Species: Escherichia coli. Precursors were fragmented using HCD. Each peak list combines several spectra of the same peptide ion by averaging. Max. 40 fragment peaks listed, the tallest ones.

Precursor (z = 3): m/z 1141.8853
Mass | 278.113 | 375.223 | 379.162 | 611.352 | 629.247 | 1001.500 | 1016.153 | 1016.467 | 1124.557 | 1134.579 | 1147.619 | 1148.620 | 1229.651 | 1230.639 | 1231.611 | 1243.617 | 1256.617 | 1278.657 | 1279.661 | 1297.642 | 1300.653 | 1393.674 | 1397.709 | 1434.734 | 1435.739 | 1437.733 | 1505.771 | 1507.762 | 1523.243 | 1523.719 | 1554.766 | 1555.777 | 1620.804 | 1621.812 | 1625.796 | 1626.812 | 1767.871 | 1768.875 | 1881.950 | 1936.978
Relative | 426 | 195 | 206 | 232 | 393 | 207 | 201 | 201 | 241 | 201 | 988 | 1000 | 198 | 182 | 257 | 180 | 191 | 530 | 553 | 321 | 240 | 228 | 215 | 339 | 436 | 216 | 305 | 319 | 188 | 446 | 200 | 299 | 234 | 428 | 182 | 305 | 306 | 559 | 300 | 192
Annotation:
m/z 375.223: y3
m/z 611.352: y5
m/z 1147.619: y9
m/z 1278.657: y10
m/z 1434.734: y12
m/z 1505.771: y13
m/z 1620.804: y14
m/z 1767.871: y15
m/z 629.247: b6
m/z 1148.620: y9 isotope
m/z 1279.661: y10 isotope
m/z 1435.739: y12 isotope
m/z 1621.812: y14 isotope
m/z 1768.875: y15 isotope
Leading candidate: DVNDNAQTLAN(deam)LSN(deam)ALFDAGVMPYYLHVLDK - 55%; alternatively DVNDN(deam)AQTLAN(deam)LSNALFDAGVMPYYLHVLDK - 10%; alternatively DVNDN(deam)AQTLANLSN(deam)ALFDAGVMPYYLHVLDK - 10%; alternatively DVN(deam)DNAQTLAN(deam)LSNALFDAGVMPYYLHVLDK - 5%; alternatively something unlisted - 20%
Localization is not certain.